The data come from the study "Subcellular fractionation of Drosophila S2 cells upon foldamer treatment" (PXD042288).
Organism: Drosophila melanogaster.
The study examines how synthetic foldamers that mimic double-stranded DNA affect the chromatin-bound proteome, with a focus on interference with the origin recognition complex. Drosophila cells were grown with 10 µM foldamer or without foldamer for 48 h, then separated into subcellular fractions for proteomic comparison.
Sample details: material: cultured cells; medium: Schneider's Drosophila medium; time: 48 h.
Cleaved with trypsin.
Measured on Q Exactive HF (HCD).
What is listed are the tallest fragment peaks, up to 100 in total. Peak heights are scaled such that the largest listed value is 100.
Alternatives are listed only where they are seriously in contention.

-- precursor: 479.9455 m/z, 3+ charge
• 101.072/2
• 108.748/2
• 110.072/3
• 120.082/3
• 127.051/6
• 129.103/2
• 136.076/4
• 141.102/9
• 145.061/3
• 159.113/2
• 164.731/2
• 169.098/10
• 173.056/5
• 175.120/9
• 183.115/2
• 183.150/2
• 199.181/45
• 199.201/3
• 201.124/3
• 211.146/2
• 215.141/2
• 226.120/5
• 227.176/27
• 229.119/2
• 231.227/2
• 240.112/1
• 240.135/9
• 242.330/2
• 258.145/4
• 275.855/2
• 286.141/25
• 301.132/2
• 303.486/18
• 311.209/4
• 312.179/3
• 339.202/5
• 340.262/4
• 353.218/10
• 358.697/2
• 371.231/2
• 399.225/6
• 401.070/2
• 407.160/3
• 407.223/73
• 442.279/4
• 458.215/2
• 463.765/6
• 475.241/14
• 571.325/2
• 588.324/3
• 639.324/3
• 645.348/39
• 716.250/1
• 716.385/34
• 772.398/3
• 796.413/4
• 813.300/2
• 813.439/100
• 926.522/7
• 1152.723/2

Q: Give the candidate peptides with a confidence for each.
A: GDLIIIPAGIYHR (99%)

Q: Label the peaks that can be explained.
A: 110.072 is imm. H, 136.076 is imm. Y, 141.102 is int(PA-CO), 145.061 is a2, 169.098 is int(PA), 173.056 is b2, 175.120 is y1, 183.150 is int(IP-CO), 199.181 is int(LI-CO), 201.124 is int(DL-CO), 211.146 is int(IP), 226.120 is int(PAG), 227.176 is int(LI), 229.119 is int(DL), 258.145 is a3, 286.141 is b3, 301.132 is int(YH), 312.179 is y2, 339.202 is int(IPAG), 340.262 is int(LII), 358.697 is y6²⁺, 371.231 is a4, 399.225 is b4, 407.223 is y7²⁺, 458.215 is y3-NH3, 463.765 is y8²⁺, 475.241 is y3, 588.324 is y4, 639.324 is int(PAGIYH), 645.348 is y5, 716.385 is y6, 796.413 is y7-NH3, 813.439 is y7, 926.522 is y8